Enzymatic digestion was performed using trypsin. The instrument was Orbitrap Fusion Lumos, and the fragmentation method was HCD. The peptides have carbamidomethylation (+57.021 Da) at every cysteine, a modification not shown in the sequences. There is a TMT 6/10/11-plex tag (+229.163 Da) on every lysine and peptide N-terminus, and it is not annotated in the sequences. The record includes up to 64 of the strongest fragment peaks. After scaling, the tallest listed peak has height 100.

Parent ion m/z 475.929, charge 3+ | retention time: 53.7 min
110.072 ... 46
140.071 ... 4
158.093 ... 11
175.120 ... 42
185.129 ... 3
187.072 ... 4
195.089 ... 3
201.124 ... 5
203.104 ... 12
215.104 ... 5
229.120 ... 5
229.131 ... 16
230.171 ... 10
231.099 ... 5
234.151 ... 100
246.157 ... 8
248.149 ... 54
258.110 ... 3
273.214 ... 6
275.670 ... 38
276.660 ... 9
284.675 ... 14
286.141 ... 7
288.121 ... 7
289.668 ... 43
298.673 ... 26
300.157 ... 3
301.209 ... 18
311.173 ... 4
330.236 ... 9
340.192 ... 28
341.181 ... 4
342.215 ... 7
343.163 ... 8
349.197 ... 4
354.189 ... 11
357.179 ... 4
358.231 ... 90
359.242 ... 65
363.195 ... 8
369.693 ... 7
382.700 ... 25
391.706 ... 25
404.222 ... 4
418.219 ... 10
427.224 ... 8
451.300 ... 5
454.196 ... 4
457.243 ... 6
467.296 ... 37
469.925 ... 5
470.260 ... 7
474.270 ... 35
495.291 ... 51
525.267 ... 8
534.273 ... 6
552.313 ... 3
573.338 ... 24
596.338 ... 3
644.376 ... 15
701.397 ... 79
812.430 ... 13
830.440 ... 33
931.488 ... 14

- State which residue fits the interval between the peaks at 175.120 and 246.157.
  Peak-to-peak difference 71.037; matches alanine (A), residue mass 71.037.

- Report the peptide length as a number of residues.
  Residues: 12.

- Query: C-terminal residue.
  The residue is arginine (R).

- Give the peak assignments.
  y1 (175.120), y2 (246.157), y3 (359.242), y4 (474.270), y5 (573.338), y6 (644.376), y7 (701.397), y8 (830.440), y9 (931.488), b1 (301.209), b2 (358.231), b3 (495.291), b3++ (248.149), b4 (596.338), b4++ (298.673), b5++ (363.195), b6++ (391.706), b7++ (427.224), b9++ (534.273), y1-NH3 (158.093), y2-NH3 (229.131), y3-NH3 (342.215), y4-NH3 (457.243), y8-H2O (812.430), b4-H2O++ (289.668), b5-H2O++ (354.189), b6-H2O++ (382.700), b7-H2O++ (418.219), b9-H2O++ (525.267), a1 (273.214), a2 (330.236), a3 (467.296), p-H2O+++ (469.925), internal-LA (185.129), internal-EG (187.072), internal-GH (195.089), internal-DL-CO (201.124), internal-TE-CO (203.104), internal-VD (215.104), internal-DL (229.120), internal-TE (231.099), internal-EGA (258.110), internal-AVD (286.141), internal-TEG (288.121), internal-DLA (300.157), internal-GAVD (343.163), internal-EGAV (357.179), imm. H (110.072), cleaved tag (230.171), p-H2O+++ isotope (470.260)

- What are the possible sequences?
  1) AGHTEGAVDLAR: 99%

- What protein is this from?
  Riboflavin biosynthesis protein RibBA (ribBA, B8FXB5), residues 142 to 153.

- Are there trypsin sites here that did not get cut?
  Zero.

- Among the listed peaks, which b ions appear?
  b1, b2, b3, b4, b5, b6, b7 and b9.